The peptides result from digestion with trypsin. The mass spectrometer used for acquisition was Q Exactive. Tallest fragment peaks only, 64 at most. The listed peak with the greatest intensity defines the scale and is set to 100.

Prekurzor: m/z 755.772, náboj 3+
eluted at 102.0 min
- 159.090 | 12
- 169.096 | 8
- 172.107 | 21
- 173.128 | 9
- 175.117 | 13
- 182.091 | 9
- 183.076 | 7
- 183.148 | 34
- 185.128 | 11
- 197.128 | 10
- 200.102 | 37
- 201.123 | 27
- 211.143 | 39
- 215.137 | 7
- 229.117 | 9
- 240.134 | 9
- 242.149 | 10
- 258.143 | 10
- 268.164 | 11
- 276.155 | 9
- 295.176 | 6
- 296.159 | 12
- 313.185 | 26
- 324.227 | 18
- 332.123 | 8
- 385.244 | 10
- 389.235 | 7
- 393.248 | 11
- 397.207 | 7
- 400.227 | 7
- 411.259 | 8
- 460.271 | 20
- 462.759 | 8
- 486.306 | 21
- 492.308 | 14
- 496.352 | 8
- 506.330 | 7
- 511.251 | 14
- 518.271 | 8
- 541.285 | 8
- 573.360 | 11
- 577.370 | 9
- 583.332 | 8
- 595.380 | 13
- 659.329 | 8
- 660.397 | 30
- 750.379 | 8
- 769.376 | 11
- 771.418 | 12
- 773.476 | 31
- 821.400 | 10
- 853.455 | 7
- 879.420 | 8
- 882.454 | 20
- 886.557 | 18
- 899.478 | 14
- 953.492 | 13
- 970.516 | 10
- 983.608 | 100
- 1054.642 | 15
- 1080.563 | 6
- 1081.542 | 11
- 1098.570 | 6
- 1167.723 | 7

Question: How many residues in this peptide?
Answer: Its length is 21 residues.

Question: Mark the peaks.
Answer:
276.155: y_2
389.235: y_3
460.271: y_4
573.360: y_5
660.397: y_6
773.476: y_7
886.557: y_8
983.608: y_9
492.308: y_9^2
1054.642: y_10
1167.723: y_11
200.102: b_2
313.185: b_3
899.478: b_8
970.516: b_9
1098.570: b_10
258.143: y_2-H2O
182.091: b_2-H2O
183.076: b_2-NH3
295.176: b_3-H2O
296.159: b_3-NH3
397.207: b_4-NH3
511.251: b_5-H2O
769.376: b_7-NH3
882.454: b_8-NH3
953.492: b_9-NH3
1080.563: b_10-H2O
1081.542: b_10-NH3
541.285: b_10-NH3^2
172.107: a_2
169.096: AP internal
173.128: LS-CO internal
183.148: PL-CO internal
185.128: AL internal
197.128: LT-H2O internal
201.123: LS internal
211.143: PL internal
215.137: LT internal
242.149: QL internal
324.227: PLL internal
385.244: LSLA internal
411.259: PLLS internal
595.380: PLLSLA internal

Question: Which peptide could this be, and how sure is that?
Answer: QALTDKEIAQLAPLLSLALEK [high]

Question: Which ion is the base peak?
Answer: mz=983.608; ion=y_9; description=the last 9 residues (PLLSLALEK), charge 1+

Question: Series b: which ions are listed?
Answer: b2, b3, b8, b9 and b10.